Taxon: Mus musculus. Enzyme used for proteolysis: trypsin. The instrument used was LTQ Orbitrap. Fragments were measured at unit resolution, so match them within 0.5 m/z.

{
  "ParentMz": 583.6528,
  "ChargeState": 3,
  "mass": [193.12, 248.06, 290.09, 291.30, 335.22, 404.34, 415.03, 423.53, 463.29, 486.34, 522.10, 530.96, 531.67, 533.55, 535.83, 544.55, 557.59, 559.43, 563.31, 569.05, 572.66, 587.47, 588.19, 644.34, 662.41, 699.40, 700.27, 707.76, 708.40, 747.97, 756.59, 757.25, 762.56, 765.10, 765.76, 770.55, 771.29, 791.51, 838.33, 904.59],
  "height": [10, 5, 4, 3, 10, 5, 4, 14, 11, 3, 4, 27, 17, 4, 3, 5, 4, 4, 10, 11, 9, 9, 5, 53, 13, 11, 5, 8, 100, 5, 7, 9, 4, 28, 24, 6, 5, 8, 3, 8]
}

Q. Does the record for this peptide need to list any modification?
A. Yes, modified as follows: carbamidomethylation on the N-terminus.

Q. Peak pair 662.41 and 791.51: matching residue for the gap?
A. Between the peaks lies a gap of 129.10, matching glutamate (E), for which the residue mass is 129.04.

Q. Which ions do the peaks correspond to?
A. 404.34 (y4) | 662.41 (y6) | 791.51 (y7) | 904.59 (y8) | 530.96 (y9^2) | 587.47 (y10^2) | 644.34 (y11^2) | 708.40 (y12^2) | 765.10 (y13^2) | 335.22 (b2) | 463.29 (b3) | 423.53 (b6^2) | 544.55 (b8^2) | 559.43 (b4-NH3) | 193.12 (a1)

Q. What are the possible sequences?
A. [+57.0215]-YNQILRIEEELGSK 0.85; alternatively another sequence or form 0.15

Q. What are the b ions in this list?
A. b2, b3, b6 and b8.

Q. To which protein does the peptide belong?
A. Alpha-enolase (Eno1, P17182), residues 407 to 420.

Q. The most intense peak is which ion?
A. That's y12^2 at m/z 708.40, in other words the last 12 residues (QILRIEEELGSK), charge 2+.